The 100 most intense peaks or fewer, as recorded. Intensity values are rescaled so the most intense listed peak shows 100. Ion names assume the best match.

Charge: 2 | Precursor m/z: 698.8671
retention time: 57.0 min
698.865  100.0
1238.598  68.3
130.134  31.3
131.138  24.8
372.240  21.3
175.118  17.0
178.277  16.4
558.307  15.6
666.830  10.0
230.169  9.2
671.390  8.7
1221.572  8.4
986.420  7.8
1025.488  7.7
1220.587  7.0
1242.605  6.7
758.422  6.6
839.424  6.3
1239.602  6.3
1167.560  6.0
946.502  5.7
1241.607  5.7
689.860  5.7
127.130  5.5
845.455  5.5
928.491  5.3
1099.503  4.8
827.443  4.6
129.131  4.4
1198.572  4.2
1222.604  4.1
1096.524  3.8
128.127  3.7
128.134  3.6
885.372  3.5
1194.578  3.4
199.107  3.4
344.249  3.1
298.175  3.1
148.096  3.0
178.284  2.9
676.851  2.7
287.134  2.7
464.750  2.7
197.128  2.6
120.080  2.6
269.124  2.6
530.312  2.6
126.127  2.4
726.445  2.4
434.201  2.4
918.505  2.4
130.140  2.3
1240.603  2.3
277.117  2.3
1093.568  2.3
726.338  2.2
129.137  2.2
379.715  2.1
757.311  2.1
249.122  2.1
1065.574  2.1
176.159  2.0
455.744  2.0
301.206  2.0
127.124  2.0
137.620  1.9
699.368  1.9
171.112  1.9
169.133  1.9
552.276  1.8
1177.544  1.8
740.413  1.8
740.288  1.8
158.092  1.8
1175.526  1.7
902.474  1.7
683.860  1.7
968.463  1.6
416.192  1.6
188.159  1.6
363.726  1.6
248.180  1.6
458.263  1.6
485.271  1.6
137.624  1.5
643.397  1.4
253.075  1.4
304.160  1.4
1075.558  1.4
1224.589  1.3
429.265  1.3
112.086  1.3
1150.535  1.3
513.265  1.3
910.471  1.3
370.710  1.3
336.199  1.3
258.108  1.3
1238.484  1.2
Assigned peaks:
- y(1), 175.118
- y(2), 304.160
- y(4), 552.276
- y(6), 726.338
- y(7), 839.424
- y(8), 968.463
- y(9), 1025.488
- y(10), 1096.524
- b(1), 301.206
- b(2), 372.240
- b(3), 429.265
- b(4), 558.307
- b(5), 671.390
- b(6), 758.422
- b(7), 845.455
- b(8), 946.502
- b(9), 1093.568
- b(10), 1222.604
- y(1)-NH3, 158.092
- y(2)-NH3, 287.134
- y(3)-NH3, 434.201
- b(6)-H2O, 740.413
- b(7)-H2O, 827.443
- b(8)-H2O, 928.491
- b(9)-H2O, 1075.558
- a(2), 344.249
- a(4), 530.312
- a(5), 643.397
- a(8), 918.505
- a(9), 1065.574
- p-H2O 2+, 689.860
- p 2+, 698.865
- internal AGE, 258.108
- imm(R-NH3), 112.086
- imm(F), 120.080
- cleaved tag, 230.169
- reporter ion, 126.127
- reporter ion, 127.124
- reporter ion, 127.130
- reporter ion, 128.127
- reporter ion, 128.134
- reporter ion, 129.131
- reporter ion, 129.137
- reporter ion, 130.134
- reporter ion, 130.140
- reporter ion, 131.138
- p 2+ isotope, 699.368
Proposed peptides:
#1 (tmt)-AAGEISSTFER, 0.99
Modified residues: a TMT 6/10/11-plex tag on the N-terminus; Cleavages seen: 10 of 10; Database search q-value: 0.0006; Source protein: Apolipoprotein C-I (APOC1, P56595); Residues: 26-36; Measured neutral mass: 1395.720 Da; Cleavage: one end was not made by the enzyme; Order not fixed by the main ion series: none

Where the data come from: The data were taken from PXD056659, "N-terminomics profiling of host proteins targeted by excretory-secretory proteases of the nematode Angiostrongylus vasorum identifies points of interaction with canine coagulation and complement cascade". Species in the dataset: Canis lupus familiaris and Angiostrongylus vasorum. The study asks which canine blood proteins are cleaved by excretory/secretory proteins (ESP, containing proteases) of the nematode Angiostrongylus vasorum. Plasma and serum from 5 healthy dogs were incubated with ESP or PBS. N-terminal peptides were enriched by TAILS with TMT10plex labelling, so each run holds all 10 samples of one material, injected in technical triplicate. Conditions of this sample: material: serum; health: healthy; tmt channels: Angiostrongylus vasorum ESP-treated and PBS control, 5 dogs each; extract: post-polymer N-terminal peptides (TAILS). The enzyme used for digestion was trypsin. Fragmentation: HCD; instrument: Orbitrap Fusion Lumos.